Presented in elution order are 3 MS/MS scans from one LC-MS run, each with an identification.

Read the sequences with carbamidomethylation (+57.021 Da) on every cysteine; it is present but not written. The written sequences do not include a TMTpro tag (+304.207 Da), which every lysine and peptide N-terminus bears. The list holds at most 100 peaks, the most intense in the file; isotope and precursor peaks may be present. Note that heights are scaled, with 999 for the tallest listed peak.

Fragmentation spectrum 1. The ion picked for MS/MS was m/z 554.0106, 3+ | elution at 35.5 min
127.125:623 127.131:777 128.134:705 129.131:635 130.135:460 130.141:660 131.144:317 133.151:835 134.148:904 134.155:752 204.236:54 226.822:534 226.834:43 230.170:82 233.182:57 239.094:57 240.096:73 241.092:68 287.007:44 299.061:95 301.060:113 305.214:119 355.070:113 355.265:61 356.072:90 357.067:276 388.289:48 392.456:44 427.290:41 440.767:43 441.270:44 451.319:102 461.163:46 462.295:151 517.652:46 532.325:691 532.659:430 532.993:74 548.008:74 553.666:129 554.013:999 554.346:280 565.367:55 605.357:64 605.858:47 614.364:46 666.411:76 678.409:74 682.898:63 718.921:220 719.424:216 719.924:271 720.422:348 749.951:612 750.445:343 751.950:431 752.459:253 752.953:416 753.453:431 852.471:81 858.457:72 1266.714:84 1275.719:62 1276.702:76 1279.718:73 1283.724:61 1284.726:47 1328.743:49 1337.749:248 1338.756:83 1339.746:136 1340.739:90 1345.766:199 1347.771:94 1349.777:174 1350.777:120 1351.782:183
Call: AKDATNK (90%)
Molecular formula: C54[13C]21H129N13[15N]6O21
Matched intensity: 51%
Cleavages seen: 5 of 6
Observed mass: 1659.010 Da
Assigned peaks:
tag reporter	127.125
tag reporter	127.131
tag reporter	128.134
tag reporter	129.131
tag reporter	130.135
tag reporter	130.141
tag reporter	131.144
tag reporter	133.151
tag reporter	134.148
tag reporter	134.155
cleaved tag	305.214
y1	451.319
b3 2+	462.295
precursor-H2O 3+	548.008
precursor 3+	554.013
precursor 3+ 13C	554.346
y2	565.367
b6 2+	605.357
b6 2+ 13C	605.858
y3	666.411
y4-NH3	720.422
y5	852.471

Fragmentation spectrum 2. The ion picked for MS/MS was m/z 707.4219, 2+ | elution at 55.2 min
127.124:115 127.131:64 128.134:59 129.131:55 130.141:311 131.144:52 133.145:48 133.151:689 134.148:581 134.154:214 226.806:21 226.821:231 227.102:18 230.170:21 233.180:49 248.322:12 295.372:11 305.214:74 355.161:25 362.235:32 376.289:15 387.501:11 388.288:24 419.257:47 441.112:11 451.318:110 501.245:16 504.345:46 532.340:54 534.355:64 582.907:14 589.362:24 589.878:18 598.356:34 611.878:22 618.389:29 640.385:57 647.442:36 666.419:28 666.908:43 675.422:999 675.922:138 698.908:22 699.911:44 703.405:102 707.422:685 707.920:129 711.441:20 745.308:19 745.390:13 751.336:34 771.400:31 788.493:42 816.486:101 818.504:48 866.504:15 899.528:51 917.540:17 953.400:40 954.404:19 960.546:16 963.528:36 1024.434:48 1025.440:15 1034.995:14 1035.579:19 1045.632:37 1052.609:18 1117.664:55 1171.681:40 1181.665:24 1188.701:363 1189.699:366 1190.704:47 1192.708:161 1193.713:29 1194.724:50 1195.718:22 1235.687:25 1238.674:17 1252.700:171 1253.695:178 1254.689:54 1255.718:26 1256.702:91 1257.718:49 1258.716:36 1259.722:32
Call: GGLGNLM(ox)K (90%)
Molecular formula: C49[13C]14H110N12[15N]4O17S
Matched intensity: 64%
Cleavages seen: 7 of 7
Observed mass: 1412.829 Da
Assigned peaks:
tag reporter	127.124
tag reporter	127.131
tag reporter	128.134
tag reporter	129.131
tag reporter	130.141
tag reporter	131.144
tag reporter	133.145
tag reporter	133.151
tag reporter	134.148
tag reporter	134.154
cleaved tag	305.214
b1	362.235
b2	419.257
y1	451.318
a3	504.345
b3	532.340
y2-CH4SO	534.355
b4	589.362
y2	598.356
y3-CH4SO	647.442
precursor-CH4SO 2+	675.422
precursor-CH4SO 2+ 13C	675.922
precursor-NH3 2+	698.908
b5	703.405
precursor 2+	707.422
precursor 2+ 13C	707.920
y3	711.441
a6	788.493
b6	816.486
y5-CH4SO	818.504
b7-CH4SO	899.528
b7	963.528
y7-NH3	1035.579
y7	1052.609

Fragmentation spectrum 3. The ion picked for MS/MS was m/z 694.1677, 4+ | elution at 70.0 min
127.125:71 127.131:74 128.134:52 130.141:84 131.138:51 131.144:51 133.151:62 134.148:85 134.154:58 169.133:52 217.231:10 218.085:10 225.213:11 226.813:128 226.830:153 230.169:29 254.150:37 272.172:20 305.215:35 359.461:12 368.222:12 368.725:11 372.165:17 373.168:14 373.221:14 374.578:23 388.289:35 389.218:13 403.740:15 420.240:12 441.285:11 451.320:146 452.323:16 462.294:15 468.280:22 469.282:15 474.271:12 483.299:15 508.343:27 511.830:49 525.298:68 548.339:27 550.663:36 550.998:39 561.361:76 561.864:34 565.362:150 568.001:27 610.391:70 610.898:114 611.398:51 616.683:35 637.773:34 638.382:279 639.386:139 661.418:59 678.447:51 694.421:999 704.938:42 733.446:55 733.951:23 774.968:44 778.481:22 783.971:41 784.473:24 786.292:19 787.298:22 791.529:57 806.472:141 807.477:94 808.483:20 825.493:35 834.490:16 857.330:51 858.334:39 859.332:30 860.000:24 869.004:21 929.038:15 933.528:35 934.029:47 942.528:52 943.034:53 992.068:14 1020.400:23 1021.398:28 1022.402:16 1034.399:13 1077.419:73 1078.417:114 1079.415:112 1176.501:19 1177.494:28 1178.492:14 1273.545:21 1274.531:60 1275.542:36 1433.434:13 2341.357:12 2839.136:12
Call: DKAVVVTSGTTSEVLLNK (99%)
Molecular formula: C104[13C]21H216N24[15N]6O38
Matched intensity: 36%
Cleavages seen: 15 of 17
Observed mass: 2772.642 Da
Assigned peaks:
tag reporter	127.125
tag reporter	127.131
tag reporter	128.134
tag reporter	130.141
tag reporter	131.138
tag reporter	131.144
tag reporter	133.151
tag reporter	134.148
tag reporter	134.154
cleaved tag	305.215
b1	420.240
y1	451.320
y1 13C	452.323
b3 2+	462.294
b4 2+	511.830
y2-NH3	548.339
b5 2+	561.361
b5 2+ 13C	561.864
y2	565.362
b6 2+	610.898
b6 2+ 13C	611.398
b7 2+	661.418
y3	678.447
b8 2+	704.938
b9 2+	733.446
b9 2+ 13C	733.951
b10-H2O 2+	774.968
b10 2+	783.971
b10 2+ 13C	784.473
y4	791.529
b11-H2O 2+	825.493
b11 2+	834.490
b12-H2O 2+	869.004
b13-H2O 2+	933.528
b13-NH3 2+	934.029
b13 2+	942.528
b13 2+ 13C	943.034
b14 2+	992.068

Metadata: The proteins underwent trypsin digestion. Measured on Orbitrap Fusion Lumos.